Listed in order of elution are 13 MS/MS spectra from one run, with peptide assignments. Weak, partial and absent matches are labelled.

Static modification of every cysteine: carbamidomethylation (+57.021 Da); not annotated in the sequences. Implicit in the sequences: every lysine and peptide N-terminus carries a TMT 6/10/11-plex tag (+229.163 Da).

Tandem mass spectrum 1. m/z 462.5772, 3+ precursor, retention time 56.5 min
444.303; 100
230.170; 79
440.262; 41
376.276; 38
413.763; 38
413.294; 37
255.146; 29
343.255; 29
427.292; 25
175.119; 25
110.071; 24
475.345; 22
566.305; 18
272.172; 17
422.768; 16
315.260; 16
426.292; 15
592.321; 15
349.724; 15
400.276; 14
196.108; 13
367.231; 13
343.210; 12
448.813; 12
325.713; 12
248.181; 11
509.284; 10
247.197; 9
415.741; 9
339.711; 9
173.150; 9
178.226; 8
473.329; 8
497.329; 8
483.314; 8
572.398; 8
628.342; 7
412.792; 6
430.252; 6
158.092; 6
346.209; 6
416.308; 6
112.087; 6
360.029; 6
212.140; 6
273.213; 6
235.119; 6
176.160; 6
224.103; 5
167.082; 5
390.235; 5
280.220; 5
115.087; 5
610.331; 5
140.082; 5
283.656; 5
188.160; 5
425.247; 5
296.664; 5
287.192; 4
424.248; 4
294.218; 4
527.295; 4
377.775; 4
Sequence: ITPHT(ph)SPAPR
Conf.: 0.60
Close rivals: ITPHTS(ph)PAPR, probability 0.35
The site of the modification is ambiguous.
Explained peaks (top candidate): b2 (444.303), cleaved tag (230.170), y4 (440.262), y2-NH3 (255.146), b1 (343.255), y1 (175.119), Imm-H (110.071), y2 (272.172), a1 (315.260), b2-H2O (426.292), y3 (343.210), y5-H2O (509.284), b4 2+ (339.711), y1-NH3 (158.092), a2 (416.308), Imm-R-NH3 (112.087), y6-H3PO4 (610.331), y5 (527.295)

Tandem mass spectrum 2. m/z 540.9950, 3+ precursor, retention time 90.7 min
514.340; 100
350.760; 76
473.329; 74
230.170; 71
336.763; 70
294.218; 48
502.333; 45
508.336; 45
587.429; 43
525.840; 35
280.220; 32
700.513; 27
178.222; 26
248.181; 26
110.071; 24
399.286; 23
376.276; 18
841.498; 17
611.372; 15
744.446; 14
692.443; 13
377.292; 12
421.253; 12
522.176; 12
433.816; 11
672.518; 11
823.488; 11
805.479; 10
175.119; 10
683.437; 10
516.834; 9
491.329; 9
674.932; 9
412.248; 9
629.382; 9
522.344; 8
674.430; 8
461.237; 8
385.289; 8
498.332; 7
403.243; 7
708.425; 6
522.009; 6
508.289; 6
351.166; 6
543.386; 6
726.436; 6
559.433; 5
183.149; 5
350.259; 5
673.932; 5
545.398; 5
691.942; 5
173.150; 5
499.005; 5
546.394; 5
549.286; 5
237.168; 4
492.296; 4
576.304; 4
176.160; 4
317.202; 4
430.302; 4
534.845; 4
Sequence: KLPPSS(ph)PK
Conf.: 0.98
Calculated monoisotopic mass: 1619.9620 Da; Precursor mass error: +0.7 ppm; Backbone bonds with an ion: 6 of 7; Order taken from the database: P4-S5
Explained peaks: b2 2+ (350.760), y2 (473.329), cleaved tag (230.170), b1 2+ (294.218), prec-H3PO4 3+ (508.336), b1 (587.429), b6-H3PO4 2+ (525.840), b2 (700.513), b3 2+ (399.286), y1 (376.276), a2 (672.518), y6-H3PO4 (823.488), b5 2+ (491.329), y6-H3PO4 2+ (412.248), y4-H3PO4 (629.382), y6 2+ (461.237), y5-H3PO4 (726.436), a1 (559.433), y2 2+ (237.168)

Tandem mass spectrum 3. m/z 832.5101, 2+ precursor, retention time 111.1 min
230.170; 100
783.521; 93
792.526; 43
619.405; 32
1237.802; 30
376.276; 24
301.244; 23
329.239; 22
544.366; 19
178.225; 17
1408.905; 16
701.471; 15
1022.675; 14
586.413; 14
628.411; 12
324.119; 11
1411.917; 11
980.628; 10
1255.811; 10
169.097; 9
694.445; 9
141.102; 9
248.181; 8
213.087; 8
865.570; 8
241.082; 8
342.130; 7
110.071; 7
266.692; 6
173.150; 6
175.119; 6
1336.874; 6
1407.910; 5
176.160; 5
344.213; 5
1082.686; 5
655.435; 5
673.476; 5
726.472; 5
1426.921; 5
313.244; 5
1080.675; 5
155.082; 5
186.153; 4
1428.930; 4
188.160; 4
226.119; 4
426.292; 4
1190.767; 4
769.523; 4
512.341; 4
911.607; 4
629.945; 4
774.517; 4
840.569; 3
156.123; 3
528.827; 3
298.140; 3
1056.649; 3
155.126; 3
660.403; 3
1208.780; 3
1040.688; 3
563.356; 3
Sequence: NKPLS(ph)PIK
Conf.: 0.99
Calculated monoisotopic mass: 1663.0042 Da; Precursor mass error: +0.9 ppm; Backbone bonds with an ion: 5 of 7; Order taken from the database: P3-L4, P6-I7
Explained peaks: cleaved tag (230.170), prec-H3PO4 2+ (783.521), y1 (376.276), b2 (701.471), y3 (586.413), b5-H3PO4 (980.628), y6-H3PO4 (865.570), b1 (344.213), y4-H3PO4 (655.435), a2 (673.476), b7-H3PO4 (1190.767), b4 (911.607)

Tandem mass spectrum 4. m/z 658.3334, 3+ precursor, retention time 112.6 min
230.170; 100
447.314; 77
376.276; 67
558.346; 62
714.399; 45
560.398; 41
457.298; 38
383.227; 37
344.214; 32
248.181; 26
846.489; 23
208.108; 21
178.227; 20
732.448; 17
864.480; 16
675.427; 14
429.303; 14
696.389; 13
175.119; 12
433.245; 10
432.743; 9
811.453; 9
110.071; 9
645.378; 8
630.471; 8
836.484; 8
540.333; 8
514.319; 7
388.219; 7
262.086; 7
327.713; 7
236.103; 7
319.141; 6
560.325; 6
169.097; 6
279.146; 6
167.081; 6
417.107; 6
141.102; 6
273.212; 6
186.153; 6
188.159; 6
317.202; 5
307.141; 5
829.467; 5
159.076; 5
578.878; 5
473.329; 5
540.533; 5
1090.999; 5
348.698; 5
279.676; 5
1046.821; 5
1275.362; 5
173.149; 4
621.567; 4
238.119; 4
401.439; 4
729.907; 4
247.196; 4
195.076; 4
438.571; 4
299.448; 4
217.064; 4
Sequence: NLTSS(ph)PAM(ox)NGDLAK
Conf.: 0.98
Calculated monoisotopic mass: 1971.9742 Da; Precursor mass error: +2.1 ppm; Backbone bonds with an ion: 10 of 13; Order taken from the database: S5-M8
Explained peaks: cleaved tag (230.170), y2 (447.314), y1 (376.276), b3 (558.346), b5-H3PO4 (714.399), y3 (560.398), b2 (457.298), b1 (344.214), y6 (846.489), y5 (732.448), y4 (675.427), a2 (429.303), b6-H3PO4 (811.453), b4 (645.378), b3-H2O (540.333), M(ox)N internal (262.086), PA internal (169.097), PA-CO internal (141.102), y6-NH3 (829.467)

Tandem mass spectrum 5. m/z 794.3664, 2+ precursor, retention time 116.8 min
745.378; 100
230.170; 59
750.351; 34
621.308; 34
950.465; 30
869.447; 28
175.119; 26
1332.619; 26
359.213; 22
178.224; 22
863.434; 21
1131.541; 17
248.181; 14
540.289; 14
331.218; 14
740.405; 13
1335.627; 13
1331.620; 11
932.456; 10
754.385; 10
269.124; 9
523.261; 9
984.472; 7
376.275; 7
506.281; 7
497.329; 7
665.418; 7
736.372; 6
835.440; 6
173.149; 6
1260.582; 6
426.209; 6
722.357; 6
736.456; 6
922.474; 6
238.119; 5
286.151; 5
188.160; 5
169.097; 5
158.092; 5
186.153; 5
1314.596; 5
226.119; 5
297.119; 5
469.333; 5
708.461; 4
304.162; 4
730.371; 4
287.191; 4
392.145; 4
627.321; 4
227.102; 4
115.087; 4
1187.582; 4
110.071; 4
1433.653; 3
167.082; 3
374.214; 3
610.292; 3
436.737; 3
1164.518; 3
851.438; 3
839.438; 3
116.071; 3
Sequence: EFDELSPS(ph)AQR
Conf.: 0.98
Calculated monoisotopic mass: 1586.7181 Da; Precursor mass error: +0.1 ppm; Backbone bonds with an ion: 8 of 10; Order taken from the database: P7-S8, A9-Q10
Explained peaks: prec-H3PO4 2+ (745.378), cleaved tag (230.170), b4 (750.351), b3 (621.308), b6 (950.465), y8-H3PO4 (869.447), y1 (175.119), b1 (359.213), b5 (863.434), y10-H3PO4 (1131.541), y5-H3PO4 (540.289), a1 (331.218), y7-H3PO4 (740.405), b6-H2O (932.456), y9-H3PO4 (984.472), b2 (506.281), a5 (835.440), a4 (722.357), a6 (922.474), y2-NH3 (286.151), y1-NH3 (158.092), FDE internal (392.145), y6-H3PO4 (627.321), b9-H3PO4 (1187.582), y3 (374.214)

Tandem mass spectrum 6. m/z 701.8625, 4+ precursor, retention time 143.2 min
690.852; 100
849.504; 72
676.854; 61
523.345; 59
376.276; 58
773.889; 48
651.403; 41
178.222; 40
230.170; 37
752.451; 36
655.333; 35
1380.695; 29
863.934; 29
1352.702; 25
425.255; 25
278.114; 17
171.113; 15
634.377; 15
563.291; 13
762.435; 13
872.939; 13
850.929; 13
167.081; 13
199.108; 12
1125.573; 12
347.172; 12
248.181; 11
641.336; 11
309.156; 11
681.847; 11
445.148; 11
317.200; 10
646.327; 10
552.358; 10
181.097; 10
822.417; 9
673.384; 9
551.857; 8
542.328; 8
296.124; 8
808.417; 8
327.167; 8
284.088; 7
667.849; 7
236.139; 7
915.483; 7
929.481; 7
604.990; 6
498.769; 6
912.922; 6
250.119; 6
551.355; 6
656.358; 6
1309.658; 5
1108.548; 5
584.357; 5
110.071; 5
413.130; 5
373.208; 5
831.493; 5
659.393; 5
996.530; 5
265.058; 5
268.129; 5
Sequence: EASRPPEEPSAPS(ph)PTLPTQFK
Conf.: 0.98
Calculated monoisotopic mass: 2803.4199 Da; Precursor mass error: +0.3 ppm; Backbone bonds with an ion: 10 of 20; Order taken from the database: E1-R4, P5-E7, P9-S10, P12-L16
Explained peaks: b11 2+ (690.852), y5 (849.504), y2 (523.345), y1 (376.276), b13-H3PO4 2+ (773.889), y3 (651.403), cleaved tag (230.170), y4 (752.451), b10 2+ (655.333), b11 (1380.695), a11 (1352.702), y5 2+ (425.255), PT-CO internal (171.113), y3-NH3 (634.377), b8 2+ (563.291), b15-H3PO4 2+ (872.939), PT internal (199.108), b8 (1125.573), PTQ-H2O internal (309.156), b11-H2O 2+ (681.847), b10-H2O 2+ (646.327), PT-H2O internal (181.097), b14-H3PO4 2+ (822.417), b4 (673.384), PTQ internal (327.167), b16-H3PO4 2+ (929.481), b7 2+ (498.769), b15-H2O 2+ (912.922), b4-NH3 (656.358), b10 (1309.658), b8-NH3 (1108.548), y5-H2O (831.493), b7 (996.530), PS(ph) internal (265.058)

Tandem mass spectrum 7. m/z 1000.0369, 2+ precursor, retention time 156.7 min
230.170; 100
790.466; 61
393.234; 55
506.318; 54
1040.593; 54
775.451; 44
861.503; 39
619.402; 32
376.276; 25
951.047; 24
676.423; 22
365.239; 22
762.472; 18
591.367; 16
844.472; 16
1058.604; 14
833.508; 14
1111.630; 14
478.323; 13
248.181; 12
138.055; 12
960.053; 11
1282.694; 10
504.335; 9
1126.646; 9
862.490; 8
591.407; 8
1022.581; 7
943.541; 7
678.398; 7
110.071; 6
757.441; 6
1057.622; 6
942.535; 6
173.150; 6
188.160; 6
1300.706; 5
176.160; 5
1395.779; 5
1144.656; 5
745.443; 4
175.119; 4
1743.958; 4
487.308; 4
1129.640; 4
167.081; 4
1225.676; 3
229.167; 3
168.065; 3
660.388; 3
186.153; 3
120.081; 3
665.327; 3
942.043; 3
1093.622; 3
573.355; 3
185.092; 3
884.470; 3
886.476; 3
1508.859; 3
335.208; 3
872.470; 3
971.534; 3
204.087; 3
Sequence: YLLGNAPVS(ph)PSSQK
Conf.: 0.99
Calculated monoisotopic mass: 1998.0593 Da; Precursor mass error: -0.0 ppm; Backbone bonds with an ion: 12 of 13; Order taken from the database: P7-V8
Explained peaks: cleaved tag (230.170), b5 (790.466), b1 (393.234), b2 (506.318), b8-NH3 (1040.593), y5 (775.451), b6 (861.503), b3 (619.402), y1 (376.276), prec-H3PO4 2+ (951.047), b4 (676.423), a1 (365.239), a5 (762.472), y3 (591.367), b6-NH3 (844.472), a6 (833.508), y9-H3PO4 (1111.630), a2 (478.323), y11-H3PO4 (1282.694), y2 (504.335), b9-H3PO4 (1126.646), a3 (591.407), y7-H3PO4 (943.541), y4 (678.398), y5-H2O (757.441), b8 (1057.622), y12-H3PO4 (1395.779), y2-NH3 (487.308), PS-H2O internal (167.081), y10-H3PO4 (1225.676), y4-H2O (660.388), y3-H2O (573.355), PS internal (185.092), y13-H3PO4 (1508.859)

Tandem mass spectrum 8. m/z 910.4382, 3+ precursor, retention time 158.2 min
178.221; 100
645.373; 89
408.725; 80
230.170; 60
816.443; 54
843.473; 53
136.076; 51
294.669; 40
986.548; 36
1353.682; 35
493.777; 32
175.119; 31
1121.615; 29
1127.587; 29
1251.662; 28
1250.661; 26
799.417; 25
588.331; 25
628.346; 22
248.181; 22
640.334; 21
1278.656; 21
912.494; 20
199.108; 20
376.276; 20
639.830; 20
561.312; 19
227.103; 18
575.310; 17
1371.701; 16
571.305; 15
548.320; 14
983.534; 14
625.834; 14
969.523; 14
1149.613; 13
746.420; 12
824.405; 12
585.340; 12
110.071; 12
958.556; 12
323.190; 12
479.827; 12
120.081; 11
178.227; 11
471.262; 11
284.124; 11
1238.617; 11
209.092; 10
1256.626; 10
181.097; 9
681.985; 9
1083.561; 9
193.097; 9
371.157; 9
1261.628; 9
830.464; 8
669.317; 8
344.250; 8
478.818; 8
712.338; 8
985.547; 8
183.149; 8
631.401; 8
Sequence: RSDLDLGYEPEGSAS(ph)PTPPYLR
Conf.: 0.98
Calculated monoisotopic mass: 2728.2948 Da; Precursor mass error: -0.8 ppm; Backbone bonds with an ion: 10 of 21; Order taken from the database: R1-D3, L4-D5, L6-G7, P10-S15, P19-L21
Explained peaks: y5 (645.373), b5 2+ (408.725), cleaved tag (230.170), b5 (816.443), y7 (843.473), Imm-Y (136.076), b3 2+ (294.669), b7 (986.548), y13-H3PO4 (1353.682), b7 2+ (493.777), y1 (175.119), a8 (1121.615), y11-H3PO4 (1127.587), a9 M+1 (1251.662), a9 (1250.661), b5-NH3 (799.417), b3 (588.331), y5-NH3 (628.346), b9 2+ M+1 (640.334), b9 (1278.656), b6-NH3 (912.494), PT internal (199.108), b9 2+ (639.830), EP internal (227.103), b8 2+ (575.310), b3-NH3 (571.305), y4 (548.320), y9-H3PO4 (983.534), b7-NH3 (969.523), b8 (1149.613), y6 (746.420), a7 (958.556), y5 2+ (323.190), PPYL internal (471.262), PEG internal (284.124), EP-H2O internal (209.092), y12-H3PO4 (1256.626), PT-H2O internal (181.097), PEGS internal (371.157), b9-NH3 (1261.628)

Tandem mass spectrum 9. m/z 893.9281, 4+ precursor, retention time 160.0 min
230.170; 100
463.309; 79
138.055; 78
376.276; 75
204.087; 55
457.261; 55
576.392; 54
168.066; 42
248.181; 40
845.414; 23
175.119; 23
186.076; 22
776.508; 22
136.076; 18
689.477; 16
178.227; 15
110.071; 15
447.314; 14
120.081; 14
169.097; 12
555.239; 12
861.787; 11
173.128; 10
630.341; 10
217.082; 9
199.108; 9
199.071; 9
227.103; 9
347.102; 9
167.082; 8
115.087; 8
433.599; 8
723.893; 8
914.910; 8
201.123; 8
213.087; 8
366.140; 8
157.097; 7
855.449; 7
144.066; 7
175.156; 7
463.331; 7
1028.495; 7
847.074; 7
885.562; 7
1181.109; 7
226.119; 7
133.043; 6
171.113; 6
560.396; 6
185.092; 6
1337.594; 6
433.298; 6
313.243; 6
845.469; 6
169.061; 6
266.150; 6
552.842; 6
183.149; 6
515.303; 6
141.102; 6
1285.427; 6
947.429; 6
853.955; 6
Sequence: SGT(ph)PTQDEM(ox)MDKPTSSSVDTM(ox)SLLSK
Conf.: 0.25
Close rivals: SGT(ph)PTQDEMM(ox)DKPTSSSVDTM(ox)SLLSK, probability 0.20; SGT(ph)PTQDEM(ox)M(ox)DKPTSSSVDTMSLLSK, probability 0.15; anything else, probability 0.40
The site of the modification is ambiguous.
Explained peaks (top candidate): cleaved tag (230.170), y2 (463.309), y1 (376.276), b3-H3PO4 (457.261), y3 (576.392), y5 (776.508), y4 (689.477), b3 (555.239)

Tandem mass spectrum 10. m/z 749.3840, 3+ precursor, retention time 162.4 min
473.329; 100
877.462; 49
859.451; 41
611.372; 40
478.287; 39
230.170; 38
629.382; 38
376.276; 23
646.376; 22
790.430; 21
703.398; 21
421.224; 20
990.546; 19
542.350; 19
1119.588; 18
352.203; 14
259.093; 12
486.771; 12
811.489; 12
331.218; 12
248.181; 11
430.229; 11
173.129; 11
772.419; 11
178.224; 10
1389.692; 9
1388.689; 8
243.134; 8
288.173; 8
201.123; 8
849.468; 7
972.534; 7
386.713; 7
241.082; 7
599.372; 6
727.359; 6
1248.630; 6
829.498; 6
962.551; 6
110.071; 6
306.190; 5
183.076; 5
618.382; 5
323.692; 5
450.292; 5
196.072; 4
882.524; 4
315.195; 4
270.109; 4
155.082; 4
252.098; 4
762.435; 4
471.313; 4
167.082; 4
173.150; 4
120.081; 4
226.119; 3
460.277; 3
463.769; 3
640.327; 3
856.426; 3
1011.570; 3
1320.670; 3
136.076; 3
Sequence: TFPAGSSLEEASLSS(ph)PK
Conf.: 0.99
Calculated monoisotopic mass: 2245.1285 Da; Precursor mass error: +0.7 ppm; Backbone bonds with an ion: 13 of 16; Order taken from the database: P3-A4, A11-L13
Explained peaks: y2 (473.329), b7 (877.462), b7-H2O (859.451), b2 (478.287), cleaved tag (230.170), y4-H3PO4 (629.382), y1 (376.276), b4 (646.376), b6 (790.430), b5 (703.398), b8 (990.546), y3-H3PO4 (542.350), b9 (1119.588), EE internal (259.093), b1 (331.218), SL-CO internal (173.129), b6-H2O (772.419), b12-H2O M+1 (1389.692), b12-H2O (1388.689), LE internal (243.134), SL internal (201.123), a7 (849.468), b8-H2O (972.534), EE-H2O internal (241.082), y4 (727.359), b10 (1248.630), y6-H3PO4 (829.498), a8 (962.551), a4 (618.382), a2 (450.292), y4-H3PO4 2+ (315.195), a6 (762.435), Imm-F (120.081), PAG internal (226.119), b2-H2O (460.277), y3 (640.327)

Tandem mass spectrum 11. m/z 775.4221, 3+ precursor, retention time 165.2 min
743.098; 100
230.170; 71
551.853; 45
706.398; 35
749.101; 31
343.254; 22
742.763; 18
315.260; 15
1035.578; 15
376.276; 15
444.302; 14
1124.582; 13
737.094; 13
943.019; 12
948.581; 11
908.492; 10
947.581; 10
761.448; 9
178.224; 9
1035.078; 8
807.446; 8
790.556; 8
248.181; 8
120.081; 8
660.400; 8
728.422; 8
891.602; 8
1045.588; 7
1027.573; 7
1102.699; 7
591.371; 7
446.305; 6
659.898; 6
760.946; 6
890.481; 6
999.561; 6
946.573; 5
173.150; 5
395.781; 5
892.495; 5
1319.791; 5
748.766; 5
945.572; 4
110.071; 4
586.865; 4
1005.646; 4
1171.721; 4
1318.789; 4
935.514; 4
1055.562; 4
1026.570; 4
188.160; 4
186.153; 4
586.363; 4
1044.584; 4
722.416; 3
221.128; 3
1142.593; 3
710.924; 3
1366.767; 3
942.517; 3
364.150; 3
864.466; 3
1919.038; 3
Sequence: LTFDTTFS(ph)PNTGKK
Conf.: 0.99
Calculated monoisotopic mass: 2323.2433 Da; Precursor mass error: +0.5 ppm; Backbone bonds with an ion: 12 of 13; Order taken from the database: G12-K13
Explained peaks: cleaved tag (230.170), y6 2+ (551.853), b4 (706.398), b1 (343.254), prec-H3PO4 3+ (742.763), a1 (315.260), y1 (376.276), b2 (444.302), b8-H3PO4 (1124.582), b6 (908.492), y10-H3PO4 2+ M+1 (761.448), b5 (807.446), y3 (790.556), Imm-F (120.081), y8-H3PO4 2+ M+1 (660.400), y4 (891.602), a7 (1027.573), y6 (1102.699), b3 (591.371), y4 2+ (446.305), y8-H3PO4 2+ (659.898), y10-H3PO4 2+ (760.946), b6-H2O (890.481), y3 2+ (395.781), y8-H3PO4 M+1 (1319.791), y7-H3PO4 2+ M+1 (586.865), y5 (1005.646), y7-H3PO4 (1171.721), y8-H3PO4 (1318.789), b7 (1055.562), y7-H3PO4 2+ (586.363), y13-H3PO4 2+ (942.517), TFD internal (364.150)

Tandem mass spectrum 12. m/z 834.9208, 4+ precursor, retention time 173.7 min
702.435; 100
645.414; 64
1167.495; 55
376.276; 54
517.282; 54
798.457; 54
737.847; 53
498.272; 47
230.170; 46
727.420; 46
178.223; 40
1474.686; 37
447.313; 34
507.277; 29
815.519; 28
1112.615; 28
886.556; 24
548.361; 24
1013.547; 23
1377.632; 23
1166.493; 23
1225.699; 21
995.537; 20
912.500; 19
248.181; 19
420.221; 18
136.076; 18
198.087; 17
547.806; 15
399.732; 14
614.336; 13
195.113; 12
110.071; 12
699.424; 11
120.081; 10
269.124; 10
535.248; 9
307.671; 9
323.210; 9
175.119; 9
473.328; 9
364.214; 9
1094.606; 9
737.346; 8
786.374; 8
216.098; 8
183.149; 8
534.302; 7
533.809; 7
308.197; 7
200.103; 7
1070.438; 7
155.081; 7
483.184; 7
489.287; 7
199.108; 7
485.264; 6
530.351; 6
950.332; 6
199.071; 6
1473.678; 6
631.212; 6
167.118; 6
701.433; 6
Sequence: SAEPLANTVLAS(ph)ETEEEGNAQALGPTAK
Conf.: 0.70
Close rivals: SAEPLANTVLASET(ph)EEEGNAQALGPTAK, probability 0.30
The site of the modification is ambiguous.
Explained peaks (top candidate): y5 (702.435), y4 (645.414), y1 (376.276), b3 (517.282), b6 (798.457), cleaved tag (230.170), b5 (727.420), y2 (447.313), y6 (815.519), b9 (1112.615), y7 (886.556), y3 (548.361), b8 (1013.547), b10 (1225.699), b8-H2O (995.537), b7 (912.500), NT-H2O internal (198.087), b4 (614.336), a5 (699.424), y4 2+ (323.210), b9-H2O (1094.606), NT internal (216.098), AQ internal (200.103), GP internal (155.081), a3 (489.287), PT internal (199.108), y3-H2O (530.351)

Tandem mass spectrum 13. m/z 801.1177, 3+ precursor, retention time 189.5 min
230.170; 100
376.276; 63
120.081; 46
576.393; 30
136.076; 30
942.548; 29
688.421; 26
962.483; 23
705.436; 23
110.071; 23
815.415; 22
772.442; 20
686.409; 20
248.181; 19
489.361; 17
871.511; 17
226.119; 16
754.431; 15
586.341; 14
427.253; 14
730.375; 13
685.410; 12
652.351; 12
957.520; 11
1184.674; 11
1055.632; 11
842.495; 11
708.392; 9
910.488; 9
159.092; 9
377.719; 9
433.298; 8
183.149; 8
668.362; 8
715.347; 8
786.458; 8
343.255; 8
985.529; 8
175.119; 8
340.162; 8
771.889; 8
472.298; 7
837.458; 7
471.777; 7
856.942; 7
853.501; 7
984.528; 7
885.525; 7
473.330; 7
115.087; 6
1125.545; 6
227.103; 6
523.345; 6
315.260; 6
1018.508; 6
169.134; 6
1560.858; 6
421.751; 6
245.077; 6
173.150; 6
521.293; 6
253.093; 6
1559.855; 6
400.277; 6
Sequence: LENVSVALEFLDHESIK
Conf.: 0.99
Calculated monoisotopic mass: 2400.3306 Da; Precursor mass error: +0.3 ppm; Backbone bonds with an ion: 15 of 16; Order taken from the database: F10-L11
Explained peaks: cleaved tag (230.170), y1 (376.276), Imm-F (120.081), y3 (576.393), b7 (942.548), y4 (705.436), Imm-H (110.071), b5 (772.442), y2 (489.361), b6 (871.511), b5-H2O (754.431), b3 (586.341), b4 (685.410), y6 (957.520), b9 (1184.674), b8 (1055.632), y5 (842.495), b1 (343.255), b2 (472.298), b6-H2O (853.501), a1 (315.260), b12 M+1 (1560.858), y5 2+ (421.751), DH internal (253.093), b12 (1559.855)

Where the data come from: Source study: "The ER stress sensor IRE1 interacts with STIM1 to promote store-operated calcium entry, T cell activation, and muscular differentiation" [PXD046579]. The biological source of the sample is Mus musculus. Lysis, trypsin digestion, TMT labelling, pooling, Fe-NTA phosphopeptide enrichment; nanoLC C18 180 min gradient on Orbitrap Fusion Lumos, DDA with HCD MS2 in Orbitrap. Recorded for this sample: strain: mouse embryonic fibroblasts; material: cells; medium: 25 mM glucose medium; extract: Fe-NTA phosphopeptide enrichment; mixed genotypes: IRE1 knockout and IRE1 knockout with IRE1-HA re-expression. The proteins underwent trypsin digestion. Acquisition: HCD on Orbitrap Fusion Lumos.